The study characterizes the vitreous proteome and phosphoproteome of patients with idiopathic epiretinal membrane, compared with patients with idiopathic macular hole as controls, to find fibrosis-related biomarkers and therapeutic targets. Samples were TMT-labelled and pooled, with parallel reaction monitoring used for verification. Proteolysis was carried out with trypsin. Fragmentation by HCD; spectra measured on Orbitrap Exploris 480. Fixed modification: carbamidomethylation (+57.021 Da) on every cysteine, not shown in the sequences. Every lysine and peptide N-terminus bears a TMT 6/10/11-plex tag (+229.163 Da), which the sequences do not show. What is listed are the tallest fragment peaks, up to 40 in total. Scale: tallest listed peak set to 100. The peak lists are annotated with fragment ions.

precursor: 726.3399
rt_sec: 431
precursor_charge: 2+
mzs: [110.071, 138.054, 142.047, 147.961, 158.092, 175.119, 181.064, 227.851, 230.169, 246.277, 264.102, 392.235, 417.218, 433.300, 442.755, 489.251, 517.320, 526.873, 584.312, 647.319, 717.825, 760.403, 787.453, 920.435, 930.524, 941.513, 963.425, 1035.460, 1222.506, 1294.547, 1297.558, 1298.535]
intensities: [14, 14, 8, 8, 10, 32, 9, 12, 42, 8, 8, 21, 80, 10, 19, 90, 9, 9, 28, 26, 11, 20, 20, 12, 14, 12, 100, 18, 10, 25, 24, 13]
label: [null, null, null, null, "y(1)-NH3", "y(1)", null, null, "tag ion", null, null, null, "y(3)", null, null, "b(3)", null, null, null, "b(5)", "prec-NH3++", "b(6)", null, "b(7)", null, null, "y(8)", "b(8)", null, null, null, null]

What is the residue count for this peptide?
Residues: 11.

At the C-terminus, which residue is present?
Arginine (R)

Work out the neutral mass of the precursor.
1450.665 Da. Working: subtract the proton mass 1.00728 from the m/z, then multiply by 2.

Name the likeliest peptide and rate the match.
GSN[Deamidated]GTICDNQR 0.99

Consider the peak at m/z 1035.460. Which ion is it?
mz=1035.460; ion=b(8); description=the first 8 residues (GSNGTICD), charge 1+

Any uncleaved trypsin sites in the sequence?
Missed sites: 0.

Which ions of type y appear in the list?
y1, y3 and y8.